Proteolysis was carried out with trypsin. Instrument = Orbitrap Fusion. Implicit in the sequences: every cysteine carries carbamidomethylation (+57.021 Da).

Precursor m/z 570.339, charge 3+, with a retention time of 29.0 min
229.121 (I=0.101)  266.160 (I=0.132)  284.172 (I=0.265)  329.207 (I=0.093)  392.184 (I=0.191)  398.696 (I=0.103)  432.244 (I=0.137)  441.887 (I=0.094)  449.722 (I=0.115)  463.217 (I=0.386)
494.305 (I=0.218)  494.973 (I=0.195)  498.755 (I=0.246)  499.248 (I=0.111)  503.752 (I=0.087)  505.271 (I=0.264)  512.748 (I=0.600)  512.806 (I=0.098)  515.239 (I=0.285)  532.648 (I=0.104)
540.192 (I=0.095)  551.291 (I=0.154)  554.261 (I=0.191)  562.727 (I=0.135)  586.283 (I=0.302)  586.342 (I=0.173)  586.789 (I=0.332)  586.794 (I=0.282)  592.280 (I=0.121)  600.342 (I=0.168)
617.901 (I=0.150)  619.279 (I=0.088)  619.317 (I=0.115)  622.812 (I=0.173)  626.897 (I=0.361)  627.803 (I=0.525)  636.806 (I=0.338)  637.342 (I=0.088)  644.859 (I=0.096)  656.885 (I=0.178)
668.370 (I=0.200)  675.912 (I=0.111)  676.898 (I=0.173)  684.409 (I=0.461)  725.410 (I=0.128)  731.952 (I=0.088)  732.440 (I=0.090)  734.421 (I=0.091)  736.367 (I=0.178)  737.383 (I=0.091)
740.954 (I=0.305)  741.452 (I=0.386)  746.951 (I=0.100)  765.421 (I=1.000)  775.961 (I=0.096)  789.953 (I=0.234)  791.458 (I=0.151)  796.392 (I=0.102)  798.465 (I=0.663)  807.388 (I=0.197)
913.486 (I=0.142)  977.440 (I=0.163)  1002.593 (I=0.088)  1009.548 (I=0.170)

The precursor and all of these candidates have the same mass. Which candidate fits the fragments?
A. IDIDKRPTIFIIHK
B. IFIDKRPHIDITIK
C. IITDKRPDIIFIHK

Candidate A.

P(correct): 99%
Interpreted peaks:
y2 284.172
y5^2 329.207
y10^2 626.897
y11^2 684.409
y12^2 740.954
y12^3 494.305
y13^2 798.465
y13^3 532.648
b2 229.121
b10^2 600.342
b11^2 656.885
y2-H2O 266.160
y12-H2O^2 731.952
y12-NH3^2 732.440
y13-NH3^2 789.953
y12^2 isotope 741.452
Looks chimeric with: AAHHHIEEVFTPFPVHGLDK (4+), giving y4 432.244, b5 554.261, y6 668.370, y7 765.421, y9 1009.548